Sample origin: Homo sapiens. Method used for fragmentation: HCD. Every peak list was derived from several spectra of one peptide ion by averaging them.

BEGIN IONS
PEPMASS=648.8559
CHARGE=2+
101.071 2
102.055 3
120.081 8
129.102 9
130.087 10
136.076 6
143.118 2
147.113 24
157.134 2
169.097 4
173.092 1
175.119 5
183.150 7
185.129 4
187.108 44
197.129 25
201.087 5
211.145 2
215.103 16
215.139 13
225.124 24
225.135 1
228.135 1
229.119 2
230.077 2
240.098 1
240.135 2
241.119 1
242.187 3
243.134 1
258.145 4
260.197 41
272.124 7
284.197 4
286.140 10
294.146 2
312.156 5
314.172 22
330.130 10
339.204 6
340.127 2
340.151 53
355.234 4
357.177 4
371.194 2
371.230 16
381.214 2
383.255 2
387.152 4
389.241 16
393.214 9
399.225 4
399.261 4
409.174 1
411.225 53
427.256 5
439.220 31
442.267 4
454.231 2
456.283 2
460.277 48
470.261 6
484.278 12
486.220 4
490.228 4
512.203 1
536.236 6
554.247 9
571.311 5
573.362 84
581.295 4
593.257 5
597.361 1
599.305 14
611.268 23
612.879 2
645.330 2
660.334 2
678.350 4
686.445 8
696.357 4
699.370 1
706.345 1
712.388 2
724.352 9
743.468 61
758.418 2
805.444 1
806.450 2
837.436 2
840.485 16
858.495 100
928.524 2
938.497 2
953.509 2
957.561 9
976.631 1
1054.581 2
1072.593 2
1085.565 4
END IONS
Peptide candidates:
- E[-18.0106]LDVDGIIAEIK, secure, 99%
Modifications: cyclisation to pyroglutamate on E1; Theoretical neutral mass: 1295.6973 Da; Matched intensity: 84%; Bonds covered: 10 of 11; Protein's organism: Homo sapiens
Explained peaks: 102.06 (immonium E), 129.10 (y1-H2O), 130.09 (y1-NH3), 147.11 (y1), 157.13 (int. IA-CO), 173.09 (int. AE-CO), 185.13 (int. IA), 187.11 (int. DV-CO), 197.13 (a2), 201.09 (int. AE), 215.10 (int. DV), 215.14 (int. EI-CO), 225.12 (b2), 229.12 (int. LD), 242.19 (y2-H2O), 243.13 (int. EI), 260.20 (y2), 272.12 (int. VDG), 284.20 (int. GII), 286.14 (int. DGI), 312.16 (a3), 314.17 (int. IAE), 330.13 (int. DVD), 340.15 (b3), 355.23 (int. GIIA), 371.23 (y3-H2O), 387.15 (int. DVDG), 389.24 (y3), 399.23 (int. DGII), 411.23 (a4), 427.26 (int. IIAE), 439.22 (b4), 442.27 (y4-H2O), 460.28 (y4), 536.24 (b5-H2O), 554.25 (b5), 573.36 (y5), 593.26 (b6-H2O), 611.27 (b6), 686.45 (y6), 696.36 (a7), 706.35 (b7-H2O), 724.35 (b7), 743.47 (y7), 837.44 (b8), 840.49 (y8-H2O), 858.50 (y8), 957.56 (y9), 1054.58 (y10-H2O), 1072.59 (y10)